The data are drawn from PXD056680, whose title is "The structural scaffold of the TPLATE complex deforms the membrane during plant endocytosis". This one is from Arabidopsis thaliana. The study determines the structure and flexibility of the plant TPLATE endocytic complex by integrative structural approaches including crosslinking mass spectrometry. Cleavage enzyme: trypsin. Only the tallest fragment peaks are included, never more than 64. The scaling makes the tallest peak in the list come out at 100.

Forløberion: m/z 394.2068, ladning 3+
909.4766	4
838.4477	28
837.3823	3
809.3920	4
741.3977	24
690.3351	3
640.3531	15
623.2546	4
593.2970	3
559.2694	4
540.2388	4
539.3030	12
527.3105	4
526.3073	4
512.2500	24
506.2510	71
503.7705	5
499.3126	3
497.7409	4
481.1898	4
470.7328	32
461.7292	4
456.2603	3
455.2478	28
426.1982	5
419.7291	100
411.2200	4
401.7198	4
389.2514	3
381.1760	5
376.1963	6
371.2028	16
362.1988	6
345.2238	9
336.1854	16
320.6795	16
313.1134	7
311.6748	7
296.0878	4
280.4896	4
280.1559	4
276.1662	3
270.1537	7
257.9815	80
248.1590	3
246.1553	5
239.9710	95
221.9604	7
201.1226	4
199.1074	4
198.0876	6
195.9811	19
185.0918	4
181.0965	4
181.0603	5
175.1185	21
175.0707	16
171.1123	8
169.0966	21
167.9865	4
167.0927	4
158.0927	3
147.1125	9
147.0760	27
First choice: SSPAPTTH[+57.0215]VAR
Confidence: 0.90
Intensity explained: 47%; Bonds covered: 9 of 10; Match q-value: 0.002; Neutral mass: 1179.599 Da
Peak identities: 147.0760 a2, 158.0927 y1-NH3, 169.0966 internal PA, 171.1123 internal VA, 175.0707 b2, 175.1185 y1, 181.0965 internal PT-H2O, 185.0918 internal SP, 199.1074 internal PT, 246.1553 y2, 270.1537 y4++, 311.6748 y5-H2O++, 320.6795 y5++, 336.1854 y9+++, 345.2238 y3, 362.1988 y6-H2O++, 371.2028 y6++, 411.2200 y7-NH3++, 419.7291 y7++, 455.2478 y8++, 503.7705 y9++, 539.3030 y4, 640.3531 y5, 741.3977 y6, 838.4477 y7